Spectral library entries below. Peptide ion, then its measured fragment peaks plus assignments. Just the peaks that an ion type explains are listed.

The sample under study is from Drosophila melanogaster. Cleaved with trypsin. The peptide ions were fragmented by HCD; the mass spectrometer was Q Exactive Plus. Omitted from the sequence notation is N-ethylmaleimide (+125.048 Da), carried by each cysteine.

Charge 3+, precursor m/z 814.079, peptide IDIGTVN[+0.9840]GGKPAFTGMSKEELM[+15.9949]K
- peak(201.124, 16) (a2)
- peak(229.119, 29) (b2)
- peak(342.202, 7) (b3)
- peak(358.173, 7) (int(N[+0.9840]GGK))
- peak(369.177, 13) (int(KEE-H2O))
- peak(387.188, 13) (int(KEE))
- peak(399.225, 6) (b4)
- peak(482.262, 14) (b5-H2O)
- peak(500.273, 12) (b5)
- peak(581.332, 10) (b6-H2O)
- peak(599.341, 7) (b6)
- peak(694.339, 6) (y12 2+)
- peak(700.343, 16) (y20 3+)
- peak(738.039, 27) (y21 3+)
- peak(742.861, 13) (y13 2+)
- peak(776.381, 9) (y6-NH3)
- peak(792.744, 8) (precursor-CH4SO 3+)
- peak(808.071, 12) (precursor-H2O 3+)
- peak(815.895, 13) (b17-NH3 2+)
- peak(831.931, 7) (y16-CH4SO 2+)
- peak(835.412, 6) (y15 2+)
- peak(863.931, 22) (y16 2+)
- peak(880.445, 7) (y7)
- peak(889.444, 21) (y17-CH4SO 2+)
- peak(912.438, 7) (y17-H2O 2+)
- peak(912.939, 9) (y17-H2O 2+ 13C)
- peak(921.443, 100) (y17 2+)
- peak(938.980, 9) (y18-CH4SO 2+)
- peak(970.977, 40) (y18 2+)
- peak(1018.015, 13) (y20-CH4SO 2+)
- peak(1021.502, 13) (y19 2+)
- peak(1022.006, 18) (y19 2+ 13C)
- peak(1041.006, 11) (y20-H2O 2+)
- peak(1050.012, 44) (y20 2+)
- peak(1068.503, 8) (y9)
- peak(1106.556, 12) (y21 2+)
- peak(1169.555, 7) (y10)
- peak(1420.724, 7) (y13-CH4SO)
- peak(1484.713, 21) (y13)
How sure: 0.95